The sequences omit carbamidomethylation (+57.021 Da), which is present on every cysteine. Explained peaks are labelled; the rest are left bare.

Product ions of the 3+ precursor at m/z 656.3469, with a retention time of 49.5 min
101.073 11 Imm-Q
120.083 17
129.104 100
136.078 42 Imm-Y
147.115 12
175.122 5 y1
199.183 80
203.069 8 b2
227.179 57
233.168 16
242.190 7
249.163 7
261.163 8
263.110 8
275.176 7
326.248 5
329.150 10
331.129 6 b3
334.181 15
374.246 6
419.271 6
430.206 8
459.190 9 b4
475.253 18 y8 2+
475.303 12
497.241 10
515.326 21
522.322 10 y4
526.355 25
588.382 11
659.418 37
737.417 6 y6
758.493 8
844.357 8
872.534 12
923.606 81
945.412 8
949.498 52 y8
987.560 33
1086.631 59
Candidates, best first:
* SDQQILGYIPDNTPIHR	90%
Elemental formula: C86H135N25O28; Precursor error: +14.2 ppm; Share of listed intensity explained: 19%; Backbone bonds with an ion: 7 of 16; Source protein: Energy-coupling factor transporter transmembrane protein EcfT (CKN69_06915, A0A2R8A331); Residues: 2-18
Another precursor seems to contribute: LIVDNVAITVQK (2+), giving y1 (147.115), b2 (227.179), y2 (275.176), b3 (326.248), y3 (374.246), y5 (588.382), y6 (659.418), y7 (758.493), y8 (872.534), y9 (987.560), y10 (1086.631)

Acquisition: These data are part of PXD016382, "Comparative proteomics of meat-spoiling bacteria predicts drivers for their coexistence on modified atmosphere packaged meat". Conditions of this sample: material: bacterial cells; medium: meat simulation medium; time: exponential growth phase. The peptides come from proteins digested with trypsin. Spectra from Q Exactive HF-X, fragmentation method HCD.